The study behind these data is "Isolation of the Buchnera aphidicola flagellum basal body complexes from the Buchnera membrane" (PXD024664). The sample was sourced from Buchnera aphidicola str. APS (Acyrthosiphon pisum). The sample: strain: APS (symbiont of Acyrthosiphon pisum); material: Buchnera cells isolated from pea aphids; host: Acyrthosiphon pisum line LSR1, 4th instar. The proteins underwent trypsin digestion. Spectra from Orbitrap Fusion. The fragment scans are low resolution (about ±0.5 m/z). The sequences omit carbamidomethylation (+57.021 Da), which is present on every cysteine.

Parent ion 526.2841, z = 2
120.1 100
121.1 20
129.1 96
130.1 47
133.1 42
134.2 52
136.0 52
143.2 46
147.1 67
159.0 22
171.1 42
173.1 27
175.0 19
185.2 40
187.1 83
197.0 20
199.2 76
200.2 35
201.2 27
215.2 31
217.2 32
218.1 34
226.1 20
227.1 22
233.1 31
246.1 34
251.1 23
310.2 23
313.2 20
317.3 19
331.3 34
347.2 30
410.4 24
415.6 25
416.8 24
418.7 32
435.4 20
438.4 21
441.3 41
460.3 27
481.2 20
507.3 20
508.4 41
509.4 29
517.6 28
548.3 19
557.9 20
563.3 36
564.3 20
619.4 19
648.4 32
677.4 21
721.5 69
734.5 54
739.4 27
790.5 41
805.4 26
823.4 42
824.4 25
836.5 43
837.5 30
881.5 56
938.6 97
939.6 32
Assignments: immonium F = 120.1, y1-H2O = 129.1, y1 = 147.1, a3 = 347.2, y3 = 435.4, a4 or y7-H2O(2+) = 460.3, parent-H2O(2+) = 517.6, y5 = 677.4
Likeliest peptide: NLFIECKK (90%)
Modified residues: only the fixed ones
Elemental formula: C47H78N12O13S
Theoretical neutral mass: 1050.5532 Da
Precursor mass error: +0.4 ppm
Explained intensity: 17%
Measured neutral mass: 1050.554 Da